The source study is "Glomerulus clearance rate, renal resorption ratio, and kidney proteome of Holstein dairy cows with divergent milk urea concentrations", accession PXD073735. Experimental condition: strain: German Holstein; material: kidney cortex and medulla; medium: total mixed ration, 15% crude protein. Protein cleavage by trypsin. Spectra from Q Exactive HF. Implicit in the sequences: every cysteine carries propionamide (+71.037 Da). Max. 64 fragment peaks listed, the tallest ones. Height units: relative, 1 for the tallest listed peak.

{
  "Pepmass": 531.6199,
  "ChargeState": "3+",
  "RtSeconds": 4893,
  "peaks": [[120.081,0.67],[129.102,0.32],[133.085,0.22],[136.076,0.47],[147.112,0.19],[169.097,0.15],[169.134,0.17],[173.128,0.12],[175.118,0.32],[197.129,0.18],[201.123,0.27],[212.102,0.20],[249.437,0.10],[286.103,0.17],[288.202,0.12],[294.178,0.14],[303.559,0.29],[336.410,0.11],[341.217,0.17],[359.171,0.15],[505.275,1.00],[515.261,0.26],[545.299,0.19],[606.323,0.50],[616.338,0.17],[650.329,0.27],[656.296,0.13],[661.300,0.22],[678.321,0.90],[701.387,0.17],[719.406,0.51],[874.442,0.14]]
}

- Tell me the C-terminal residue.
  Lysine, i.e. K.

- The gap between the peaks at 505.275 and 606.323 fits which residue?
  They sit 101.048 apart, and that matches threonine (T) (residue mass 101.048).

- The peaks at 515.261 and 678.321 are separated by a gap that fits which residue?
  Spacing 163.060 -> tyrosine (Y), residue mass 163.063.

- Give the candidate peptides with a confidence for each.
  FPGVNYPVLTPNFK
Conf.: firm

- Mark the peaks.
  505.275 → y4
678.321 → b6
120.081 → F immonium
719.406 → y6
606.323 → y5
136.076 → Y immonium
129.102 → y1-H2O
650.329 → a6
515.261 → b5
661.300 → b6-NH3
212.102 → int(PN)
147.112 → y1
197.129 → int(PV)
169.134 → int(PV-CO)
359.171 → int(PNF)
294.178 → y2
874.442 → b8

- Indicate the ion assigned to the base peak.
  The peak at m/z 505.275 is assigned to y4, which represents the last 4 residues (PNFK), charge 1+.

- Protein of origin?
  Hydroxymethylglutaryl-CoA lyase, mitochondrial (HMGCL, Q29448), residues 98 to 111.